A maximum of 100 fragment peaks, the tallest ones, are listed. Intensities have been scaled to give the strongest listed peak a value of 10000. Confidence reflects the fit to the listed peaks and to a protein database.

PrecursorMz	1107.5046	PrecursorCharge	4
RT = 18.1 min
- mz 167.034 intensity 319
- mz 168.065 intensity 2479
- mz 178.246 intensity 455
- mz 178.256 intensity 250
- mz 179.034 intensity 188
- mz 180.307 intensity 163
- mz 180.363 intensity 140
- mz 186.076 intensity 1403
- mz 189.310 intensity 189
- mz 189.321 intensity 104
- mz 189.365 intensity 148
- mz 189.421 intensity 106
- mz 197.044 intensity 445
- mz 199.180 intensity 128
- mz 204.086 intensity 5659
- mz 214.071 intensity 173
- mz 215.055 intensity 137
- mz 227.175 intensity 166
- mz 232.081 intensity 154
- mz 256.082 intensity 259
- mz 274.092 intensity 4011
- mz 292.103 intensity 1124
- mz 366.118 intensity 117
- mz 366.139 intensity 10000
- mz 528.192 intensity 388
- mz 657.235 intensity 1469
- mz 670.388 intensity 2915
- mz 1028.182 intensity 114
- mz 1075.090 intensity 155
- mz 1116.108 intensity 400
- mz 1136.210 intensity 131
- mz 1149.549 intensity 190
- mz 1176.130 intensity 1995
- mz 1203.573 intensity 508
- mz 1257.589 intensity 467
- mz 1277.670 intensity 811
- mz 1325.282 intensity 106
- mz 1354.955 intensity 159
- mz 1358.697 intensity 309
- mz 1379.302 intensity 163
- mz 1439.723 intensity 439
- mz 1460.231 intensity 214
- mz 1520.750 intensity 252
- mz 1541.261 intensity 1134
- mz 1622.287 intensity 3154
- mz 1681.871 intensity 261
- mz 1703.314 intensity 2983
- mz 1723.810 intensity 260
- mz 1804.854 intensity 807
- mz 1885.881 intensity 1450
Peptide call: no peptide assigned

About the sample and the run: In terms of species, the sample is from Homo sapiens. The sample: material: blood plasma IgG; clinical group: healthy control. The peptides result from digestion with trypsin. Fragmentation by HCD; spectra measured on Orbitrap Fusion Lumos.